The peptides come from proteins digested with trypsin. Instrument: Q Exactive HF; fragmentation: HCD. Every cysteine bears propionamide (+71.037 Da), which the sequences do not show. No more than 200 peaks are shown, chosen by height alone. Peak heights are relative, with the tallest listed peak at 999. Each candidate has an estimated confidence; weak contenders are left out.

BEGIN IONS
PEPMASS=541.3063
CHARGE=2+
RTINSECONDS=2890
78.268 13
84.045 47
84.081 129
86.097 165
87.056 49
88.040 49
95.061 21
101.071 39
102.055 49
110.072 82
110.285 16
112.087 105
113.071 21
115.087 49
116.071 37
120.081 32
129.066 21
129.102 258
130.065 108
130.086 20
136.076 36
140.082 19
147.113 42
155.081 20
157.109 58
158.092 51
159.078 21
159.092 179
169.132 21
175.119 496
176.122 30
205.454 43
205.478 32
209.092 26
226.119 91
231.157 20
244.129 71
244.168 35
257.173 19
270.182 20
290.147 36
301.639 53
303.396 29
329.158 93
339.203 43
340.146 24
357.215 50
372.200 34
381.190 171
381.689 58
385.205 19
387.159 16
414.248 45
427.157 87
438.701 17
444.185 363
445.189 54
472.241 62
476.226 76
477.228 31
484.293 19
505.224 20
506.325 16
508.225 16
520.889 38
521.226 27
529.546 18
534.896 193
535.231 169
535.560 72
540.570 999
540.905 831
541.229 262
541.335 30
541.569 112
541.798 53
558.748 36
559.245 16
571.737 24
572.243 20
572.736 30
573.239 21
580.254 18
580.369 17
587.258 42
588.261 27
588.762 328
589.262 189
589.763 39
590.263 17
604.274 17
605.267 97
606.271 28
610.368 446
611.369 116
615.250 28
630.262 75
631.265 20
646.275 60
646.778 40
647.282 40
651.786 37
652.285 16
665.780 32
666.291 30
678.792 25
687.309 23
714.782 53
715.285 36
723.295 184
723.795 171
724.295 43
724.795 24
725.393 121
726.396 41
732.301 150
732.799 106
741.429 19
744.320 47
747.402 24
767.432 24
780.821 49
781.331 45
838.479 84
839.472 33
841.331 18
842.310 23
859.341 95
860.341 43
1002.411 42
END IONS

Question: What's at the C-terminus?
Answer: Arginine (R).

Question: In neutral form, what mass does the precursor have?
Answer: That works out to 1080.598 Da: (m/z − 1.00728) × 2.

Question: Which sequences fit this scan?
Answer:
1. DKLDPVPAAR	firm, 98%

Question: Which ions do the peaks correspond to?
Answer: 175.119: y1 | 414.248: y4 | 610.368: y6 | 725.393: y7 | 838.479: y8 | 244.129: b2 | 357.215: b3 | 472.241: b4 | 157.109: y1-H2O | 158.092: y1-NH3 | 226.119: b2-H2O | 339.203: b3-H2O | 747.402: b7-H2O | 88.040: a1 | 84.081: imm K-NH3 | 86.097: imm L/I | 112.087: imm R-NH3 | 176.122: y1+i | 611.369: y6+i | 726.396: y7+i

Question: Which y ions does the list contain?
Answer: y1, y4, y6, y7 and y8.

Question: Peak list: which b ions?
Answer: b2, b3 and b4.

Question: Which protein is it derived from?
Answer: E3 ubiquitin-protein ligase Praja-1 (PJA1, Q8NG27), residues 180 to 189.